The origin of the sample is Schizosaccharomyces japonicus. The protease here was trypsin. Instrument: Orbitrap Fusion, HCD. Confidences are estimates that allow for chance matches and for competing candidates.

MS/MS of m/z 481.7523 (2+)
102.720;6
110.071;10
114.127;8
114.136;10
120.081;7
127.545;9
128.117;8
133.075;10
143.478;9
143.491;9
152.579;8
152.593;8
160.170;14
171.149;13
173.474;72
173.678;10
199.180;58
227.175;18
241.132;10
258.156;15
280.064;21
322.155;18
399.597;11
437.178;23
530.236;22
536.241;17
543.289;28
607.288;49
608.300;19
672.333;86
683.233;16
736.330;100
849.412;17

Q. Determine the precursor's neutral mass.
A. Mass (neutral) 961.490 Da, computed as (m/z − 1.00728) × 2.

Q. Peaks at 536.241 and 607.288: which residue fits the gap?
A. Gap of 71.047 observed, consistent with residue mass 71.037 for alanine (A).

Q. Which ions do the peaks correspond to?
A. 322.155 [y2 +M[Oxidation]R] | 437.178 [y3 +D] | 536.241 [y4 +V] | 607.288 [y5 +A] | 736.330 [y6 +E] | 849.412 [y7 +L] | 227.175 [b2 +LL] | 258.156 [y2-CH4SO] | 543.289 [y5-CH4SO] | 672.333 [y6-CH4SO] | 199.180 [a2]

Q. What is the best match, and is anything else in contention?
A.
* LLEAVDM[Oxidation]R: 99%

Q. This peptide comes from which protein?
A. ATP-dependent RNA helicase SUB2 (uap56, B6K783), residues 209 to 216.